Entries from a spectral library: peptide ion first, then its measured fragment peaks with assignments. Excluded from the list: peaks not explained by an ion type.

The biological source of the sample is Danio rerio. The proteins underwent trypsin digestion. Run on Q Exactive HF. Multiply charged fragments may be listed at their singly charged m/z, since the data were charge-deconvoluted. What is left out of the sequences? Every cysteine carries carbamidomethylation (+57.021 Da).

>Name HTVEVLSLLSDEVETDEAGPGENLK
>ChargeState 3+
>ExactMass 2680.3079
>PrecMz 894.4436
Peak m/z,Height,label
201.125,155,TV internal
332.108,142,SDE internal
374.241,171,y_3
566.297,143,b_5
657.355,553,y_6
679.380,302,b_6
714.379,999,y_7
748.404,257,b_7-H2O
766.407,313,b_7
785.415,394,y_8
861.480,198,b_8-H2O
879.498,298,b_8
914.463,173,y_9
992.580,633,b_9
1029.485,370,y_10
1079.602,126,b_10
1130.535,512,y_11
1194.633,163,b_11
1241.564,223,y_12-H2O
1259.583,543,y_12
1323.686,383,b_12
1358.645,140,y_13
$$$$
P(correct): 0.99